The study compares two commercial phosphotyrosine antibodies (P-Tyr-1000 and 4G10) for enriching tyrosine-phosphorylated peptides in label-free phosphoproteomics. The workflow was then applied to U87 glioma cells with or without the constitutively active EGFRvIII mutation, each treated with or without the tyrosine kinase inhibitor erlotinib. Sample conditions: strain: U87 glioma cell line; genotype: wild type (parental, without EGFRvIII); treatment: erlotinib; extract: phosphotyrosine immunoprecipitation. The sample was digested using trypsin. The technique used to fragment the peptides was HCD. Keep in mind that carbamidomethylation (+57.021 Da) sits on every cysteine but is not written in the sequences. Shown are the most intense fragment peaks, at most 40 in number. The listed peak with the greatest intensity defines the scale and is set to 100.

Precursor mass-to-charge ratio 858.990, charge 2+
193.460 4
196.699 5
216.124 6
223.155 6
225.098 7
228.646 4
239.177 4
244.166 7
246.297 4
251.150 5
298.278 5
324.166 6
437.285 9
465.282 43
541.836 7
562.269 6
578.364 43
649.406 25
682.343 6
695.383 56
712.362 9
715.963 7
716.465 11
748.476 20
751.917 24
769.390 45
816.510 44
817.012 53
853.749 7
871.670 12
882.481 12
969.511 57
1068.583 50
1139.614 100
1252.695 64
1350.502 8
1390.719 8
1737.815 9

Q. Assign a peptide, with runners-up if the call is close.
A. TLLHLAVSLGHLESAR
ID confidence: confident, 99%
Competing matches: none

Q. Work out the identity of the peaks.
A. 712.362 -> y6, 769.390 -> y7, 882.481 -> y8, 969.511 -> y9, 1068.583 -> y10, 1139.614 -> y11, 1252.695 -> y12, 695.383 -> y13^2, 751.917 -> y14^2, 465.282 -> b4, 578.364 -> b5, 649.406 -> b6, 748.476 -> b7, 437.285 -> a4, 223.155 -> int LH-CO, 251.150 -> int LH

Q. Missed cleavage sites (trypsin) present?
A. Count: 0.